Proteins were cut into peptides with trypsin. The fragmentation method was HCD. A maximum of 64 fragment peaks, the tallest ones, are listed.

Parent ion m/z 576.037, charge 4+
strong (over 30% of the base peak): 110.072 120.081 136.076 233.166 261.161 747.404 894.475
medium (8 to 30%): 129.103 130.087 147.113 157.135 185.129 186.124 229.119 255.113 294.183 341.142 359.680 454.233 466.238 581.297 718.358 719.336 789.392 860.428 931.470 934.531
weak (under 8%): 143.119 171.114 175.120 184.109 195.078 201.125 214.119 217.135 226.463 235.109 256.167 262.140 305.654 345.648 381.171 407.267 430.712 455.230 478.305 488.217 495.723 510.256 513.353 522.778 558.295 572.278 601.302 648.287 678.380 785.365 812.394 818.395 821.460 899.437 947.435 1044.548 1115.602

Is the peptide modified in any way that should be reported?
No reportable modification.

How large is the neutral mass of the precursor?
2300.119 Da; that is (m/z − 1.00728) times 4.

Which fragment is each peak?
147.113 [y1] | 262.140 [y2] | 510.256 [y4] | 581.297 [y5] | 718.358 [y6] | 359.680 [y6^2] | 789.392 [y7] | 860.428 [y8] | 430.712 [y8^2] | 931.470 [y9] | 466.238 [y9^2] | 1044.548 [y10] | 522.778 [y10^2] | 1115.602 [y11] | 558.295 [y11^2] | 129.103 [y1-18] | 130.087 [y1-17] | 195.078 [b2-17] | 184.109 [a2] | 143.119 [AV-28 internal] | 157.135 [AI-28 internal] | 171.114 [AV internal] | 185.129 [AI internal] | 201.125 [VE-28 internal] | 214.119 [AAA internal] | 229.119 [VE internal] | 235.109 [YA internal] | 256.167 [AIA internal] | 110.072 [imm. H] | 120.081 [imm. F] | 136.076 [imm. Y]

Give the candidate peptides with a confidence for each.
NPFVEHAVEYAIAAAHATFDK
Est. probability: 99%
Lower-ranked matches: none found